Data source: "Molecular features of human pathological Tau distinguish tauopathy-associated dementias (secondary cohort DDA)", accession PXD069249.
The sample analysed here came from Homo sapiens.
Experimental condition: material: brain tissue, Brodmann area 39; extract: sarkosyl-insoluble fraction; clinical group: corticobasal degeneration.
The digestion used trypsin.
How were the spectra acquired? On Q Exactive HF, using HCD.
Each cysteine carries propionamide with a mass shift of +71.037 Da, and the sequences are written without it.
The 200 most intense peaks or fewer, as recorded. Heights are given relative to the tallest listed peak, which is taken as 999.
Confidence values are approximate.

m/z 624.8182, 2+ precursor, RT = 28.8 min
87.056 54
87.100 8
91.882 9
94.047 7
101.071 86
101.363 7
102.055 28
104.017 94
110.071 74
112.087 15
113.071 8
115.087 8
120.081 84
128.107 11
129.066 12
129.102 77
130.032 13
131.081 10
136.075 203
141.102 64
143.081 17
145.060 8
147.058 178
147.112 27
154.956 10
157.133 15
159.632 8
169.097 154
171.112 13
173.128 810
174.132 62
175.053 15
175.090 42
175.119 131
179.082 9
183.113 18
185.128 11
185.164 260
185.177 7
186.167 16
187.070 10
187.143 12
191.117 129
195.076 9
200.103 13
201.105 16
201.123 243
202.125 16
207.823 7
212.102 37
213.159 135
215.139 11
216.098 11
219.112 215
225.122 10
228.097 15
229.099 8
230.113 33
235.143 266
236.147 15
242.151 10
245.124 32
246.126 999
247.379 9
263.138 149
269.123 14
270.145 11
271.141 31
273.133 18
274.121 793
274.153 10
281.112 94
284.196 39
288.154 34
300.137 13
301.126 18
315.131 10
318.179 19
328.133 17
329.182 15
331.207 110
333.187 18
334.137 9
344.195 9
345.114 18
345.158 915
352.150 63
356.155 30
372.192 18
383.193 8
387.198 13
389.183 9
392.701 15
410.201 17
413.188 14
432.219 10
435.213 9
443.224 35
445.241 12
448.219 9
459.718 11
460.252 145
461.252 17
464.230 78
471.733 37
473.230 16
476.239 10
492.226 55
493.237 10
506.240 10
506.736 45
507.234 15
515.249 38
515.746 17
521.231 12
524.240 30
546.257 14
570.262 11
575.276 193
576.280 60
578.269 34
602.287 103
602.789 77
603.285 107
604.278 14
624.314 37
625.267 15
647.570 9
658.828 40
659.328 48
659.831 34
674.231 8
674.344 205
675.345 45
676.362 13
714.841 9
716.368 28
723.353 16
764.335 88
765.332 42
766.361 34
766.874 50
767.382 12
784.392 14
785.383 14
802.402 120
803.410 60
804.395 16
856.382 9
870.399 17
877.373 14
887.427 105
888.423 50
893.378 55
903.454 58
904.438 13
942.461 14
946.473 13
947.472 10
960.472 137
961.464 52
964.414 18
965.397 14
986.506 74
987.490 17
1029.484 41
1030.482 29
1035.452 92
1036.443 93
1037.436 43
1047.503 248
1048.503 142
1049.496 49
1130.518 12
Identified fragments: 147.112 is y1 +K, 318.179 is y3 +GN, 432.219 is y4 +N, 546.257 is y5 +N, 603.285 is y6 +G, 716.368 is y7 +L, 887.427 is y9 +GN, 986.506 is y10 +V, 575.276 is y11 2+ +Y, 263.138 is b2 +VY, 129.102 is y1-H2O, 870.399 is y9-NH3, 245.124 is b2-H2O, 344.195 is b3-H2O, 235.143 is a2, 87.056 is N immonium, 136.075 is Y immonium, 236.147 is a2 iso1, 888.423 is y9 iso1
Top candidate: VYVGNLGNNGNK
Confidence in the match: 90%
Elemental formula: C53H85N17O18 | Calculated mass: 1247.6258 Da | Share of listed intensity explained: 13% | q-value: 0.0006 | Species: Homo sapiens | Precursor neutral mass: 1247.622 Da | Residues the ladder does not order: G4-N5, G10-N11